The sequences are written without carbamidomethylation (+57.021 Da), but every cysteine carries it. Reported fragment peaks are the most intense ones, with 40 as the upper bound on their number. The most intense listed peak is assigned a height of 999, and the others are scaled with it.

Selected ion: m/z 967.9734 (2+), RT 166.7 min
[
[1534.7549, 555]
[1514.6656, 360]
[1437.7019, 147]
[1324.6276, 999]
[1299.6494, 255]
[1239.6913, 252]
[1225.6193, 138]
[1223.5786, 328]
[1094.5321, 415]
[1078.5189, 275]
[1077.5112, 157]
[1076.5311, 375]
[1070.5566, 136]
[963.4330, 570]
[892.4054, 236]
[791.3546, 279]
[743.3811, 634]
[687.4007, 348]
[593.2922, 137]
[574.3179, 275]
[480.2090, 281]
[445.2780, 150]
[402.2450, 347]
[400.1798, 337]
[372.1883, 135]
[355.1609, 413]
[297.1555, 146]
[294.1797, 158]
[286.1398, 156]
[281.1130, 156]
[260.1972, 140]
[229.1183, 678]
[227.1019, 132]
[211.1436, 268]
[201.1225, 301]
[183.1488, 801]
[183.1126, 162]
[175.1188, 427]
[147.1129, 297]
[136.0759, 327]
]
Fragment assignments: imm. Y 136.08; y(1) 147.11; int(PI-CO) 183.15; a(2) 201.12; int(PI) 211.14; b(2) 229.12; y(2) 260.20; b(3) 286.14; a(4) 372.19; b(4) 400.18; y(4) 445.28; b(5)-NH3 480.21; y(5) 574.32; b(6)-NH3 593.29; y(6) 687.40; y(9)-H2O 1076.53; y(9)-NH3 1077.51; y(9)-NH3 isotope 1078.52; y(9) 1094.53; y(10) 1223.58; y(11) 1324.63; y(12) 1437.70; y(13) 1534.75
Top hit: LDGNPITEDEYLENALK at M+1 - very likely
Modifications: none; Chemical formula: C84H132N20O32; Share of listed intensity explained: 62%; Bonds covered: 12 of 16; Residues the ladder does not order: L1-D2, D9-Y11, N14-A15

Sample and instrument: The sample was taken from Homo sapiens. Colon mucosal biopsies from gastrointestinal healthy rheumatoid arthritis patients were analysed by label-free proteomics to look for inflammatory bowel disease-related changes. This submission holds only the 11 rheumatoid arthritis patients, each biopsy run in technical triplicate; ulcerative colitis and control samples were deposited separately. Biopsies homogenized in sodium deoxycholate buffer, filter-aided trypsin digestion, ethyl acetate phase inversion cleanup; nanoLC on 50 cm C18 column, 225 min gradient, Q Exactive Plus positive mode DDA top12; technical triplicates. Sample details: material: colon mucosa biopsy; clinical group: rheumatoid arthritis, gastrointestinal healthy; method: label-free LC-MS/MS, Q Exactive Plus, positive DDA. Digestion protease: trypsin. Method used for fragmentation: HCD.